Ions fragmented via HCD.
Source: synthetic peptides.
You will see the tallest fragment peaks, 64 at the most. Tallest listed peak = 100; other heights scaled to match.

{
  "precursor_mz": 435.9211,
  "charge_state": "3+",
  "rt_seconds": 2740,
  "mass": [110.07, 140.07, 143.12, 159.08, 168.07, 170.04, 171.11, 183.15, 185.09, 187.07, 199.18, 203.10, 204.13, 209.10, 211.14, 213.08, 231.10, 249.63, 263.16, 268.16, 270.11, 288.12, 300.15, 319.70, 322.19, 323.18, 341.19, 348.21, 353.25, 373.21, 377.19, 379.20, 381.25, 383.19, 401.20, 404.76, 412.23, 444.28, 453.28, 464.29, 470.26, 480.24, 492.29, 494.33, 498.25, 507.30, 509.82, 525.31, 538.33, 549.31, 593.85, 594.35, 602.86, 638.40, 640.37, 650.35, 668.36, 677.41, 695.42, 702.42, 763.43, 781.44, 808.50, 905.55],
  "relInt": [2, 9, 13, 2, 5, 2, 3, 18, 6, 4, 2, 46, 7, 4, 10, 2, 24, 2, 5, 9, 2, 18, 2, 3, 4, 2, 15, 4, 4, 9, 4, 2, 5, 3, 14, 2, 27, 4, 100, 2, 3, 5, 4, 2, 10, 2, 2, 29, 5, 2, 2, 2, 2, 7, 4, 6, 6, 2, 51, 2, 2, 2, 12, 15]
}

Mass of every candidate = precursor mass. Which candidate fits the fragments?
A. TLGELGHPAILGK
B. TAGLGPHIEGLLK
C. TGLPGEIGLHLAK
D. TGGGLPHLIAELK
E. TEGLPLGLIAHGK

Selected: E, TEGLPLGLIAHGK. b and y ions that find a matching peak: 5 for A, 1 for B, 5 for C, 2 for D and 22 for E.

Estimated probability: 0.99
Fragment matches:
453.28  y9++
695.42  y7
203.10  a2
525.31  y5
412.23  y4
231.10  b2
183.15  int(LP-CO)
288.12  b3
905.55  y9
341.19  y3
401.20  b4
143.12  int(GL-CO)
808.50  y8
498.25  b5
211.14  int(LP)
268.16  int(GLP)
373.21  a4
638.40  y6
204.13  y2
668.36  b7
650.35  b7-H2O
538.33  y11++
263.16  y5++
480.24  b5-H2O
381.25  int(GLPL)
348.21  y7++
209.10  int(AH)
187.07  int(EG)
322.19  int(IAH)
640.37  a7
171.11  int(GL)
383.19  b4-H2O
470.26  a5
319.70  y6++
509.82  y10++
270.11  b3-H2O
323.18  y3-H2O
404.76  y8++
110.07  immonium H
594.35  y12-H2O++ 13C
213.08  b2-H2O
593.85  y12-H2O++
781.44  b8
602.86  y12++
159.08  int(EG-CO)
494.33  int(PLGLI)
300.15  int(EGL)
763.43  b8-H2O